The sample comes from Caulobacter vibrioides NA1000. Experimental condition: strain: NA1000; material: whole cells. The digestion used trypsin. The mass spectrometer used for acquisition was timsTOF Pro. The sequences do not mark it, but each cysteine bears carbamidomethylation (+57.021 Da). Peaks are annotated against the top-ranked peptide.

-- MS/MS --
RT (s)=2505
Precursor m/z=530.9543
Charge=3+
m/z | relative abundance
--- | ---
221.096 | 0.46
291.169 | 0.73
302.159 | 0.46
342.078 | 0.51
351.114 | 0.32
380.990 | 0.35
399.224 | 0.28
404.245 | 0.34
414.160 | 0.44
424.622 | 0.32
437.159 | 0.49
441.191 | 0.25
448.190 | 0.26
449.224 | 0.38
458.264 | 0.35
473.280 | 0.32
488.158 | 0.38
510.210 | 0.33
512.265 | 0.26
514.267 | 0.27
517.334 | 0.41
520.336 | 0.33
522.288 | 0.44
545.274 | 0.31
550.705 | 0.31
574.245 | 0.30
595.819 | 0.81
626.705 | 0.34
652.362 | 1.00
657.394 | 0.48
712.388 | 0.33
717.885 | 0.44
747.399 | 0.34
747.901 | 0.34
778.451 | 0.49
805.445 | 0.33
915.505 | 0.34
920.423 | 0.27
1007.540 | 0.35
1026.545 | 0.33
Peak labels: 291.169 y3 | 404.245 y4 | 517.334 y5 | 778.451 y7 | 915.505 y8 | 458.264 y8^2 | 522.288 y9^2 | 595.819 y10^2 | 652.362 y11^2 | 717.885 y12^2 | 1026.545 y9-NH3 | 449.224 GMIF internal | 512.265 HFNL internal
Plausible peptides:
* VGMIFQHFNLLSGK - high
Modified residues: none
Molecular formula: C74H115N19O18S
Matched intensity: 40%
Organism: Caulobacter vibrioides